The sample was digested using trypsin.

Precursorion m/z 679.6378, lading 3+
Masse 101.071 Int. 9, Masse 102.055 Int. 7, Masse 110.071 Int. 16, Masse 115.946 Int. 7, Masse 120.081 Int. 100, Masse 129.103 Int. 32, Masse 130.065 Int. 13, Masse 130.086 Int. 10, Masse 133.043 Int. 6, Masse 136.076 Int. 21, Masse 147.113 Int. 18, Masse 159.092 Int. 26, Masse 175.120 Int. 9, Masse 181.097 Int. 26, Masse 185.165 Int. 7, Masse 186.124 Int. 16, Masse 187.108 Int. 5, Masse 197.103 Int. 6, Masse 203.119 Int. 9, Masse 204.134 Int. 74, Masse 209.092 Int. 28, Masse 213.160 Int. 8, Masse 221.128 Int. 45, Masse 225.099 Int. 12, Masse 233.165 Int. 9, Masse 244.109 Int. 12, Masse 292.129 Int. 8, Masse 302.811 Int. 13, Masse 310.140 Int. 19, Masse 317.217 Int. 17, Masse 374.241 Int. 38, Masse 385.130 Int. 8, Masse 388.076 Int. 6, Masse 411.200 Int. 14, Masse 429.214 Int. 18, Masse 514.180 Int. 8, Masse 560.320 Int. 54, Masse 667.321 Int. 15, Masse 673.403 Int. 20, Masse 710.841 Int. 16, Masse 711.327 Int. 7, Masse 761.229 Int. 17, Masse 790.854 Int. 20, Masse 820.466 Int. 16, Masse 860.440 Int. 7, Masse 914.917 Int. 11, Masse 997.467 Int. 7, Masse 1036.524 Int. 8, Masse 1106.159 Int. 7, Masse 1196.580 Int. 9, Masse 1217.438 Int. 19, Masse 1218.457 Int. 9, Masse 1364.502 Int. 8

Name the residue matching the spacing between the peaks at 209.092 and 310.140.
The gap amounts to 101.048; the matching residue is threonine (T) at residue mass 101.048.

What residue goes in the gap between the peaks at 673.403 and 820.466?
For a gap of 147.063, the match is phenylalanine (F), with residue mass 147.068.

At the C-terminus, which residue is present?
Lysine [K].

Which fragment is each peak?
147.113 → y(1) +K
204.134 → y(2) +G
317.217 → y(3) +I
374.241 → y(4) +G
560.320 → y(5) +W
673.403 → y(6) +I
820.466 → y(7) +F
1196.580 → y(10) +C[Carbamidomethyl]TD
667.321 → y(11)²⁺ +H
710.841 → y(12)²⁺ +S
790.854 → y(13)²⁺ +C[Carbamidomethyl]
914.917 → y(15)²⁺ +TF
209.092 → b(2) +[Gln->pyro-Glu]-QP
310.140 → b(3) +T
1217.438 → b(10)
1364.502 → b(11) +F
129.103 → y(1)-H2O
130.086 → y(1)-NH3
186.124 → y(2)-H2O
187.108 → y(2)-NH3
292.129 → b(3)-H2O
181.097 → a(2)
197.103 → int(SH-CO)
225.099 → int(SH)
244.109 → int(WG)
385.130 → int(C[Carbamidomethyl]SH)
101.071 → Q immonium
110.071 → H immonium
120.081 → F immonium
133.043 → C(cam) immonium
159.092 → W immonium

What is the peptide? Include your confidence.
[Gln->pyro-Glu]-QPTFC[Carbamidomethyl]SHC[Carbamidomethyl]TDFIWGIGK
ID confidence: 99%

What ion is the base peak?
m/z 120.081 is due to F immonium, that is, the immonium ion of phenylalanine.

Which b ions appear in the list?
b2, b3, b10 and b11.

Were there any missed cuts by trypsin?
None present.

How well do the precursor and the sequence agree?
The computed m/z is 679.6380; the error is therefore -0.2 ppm.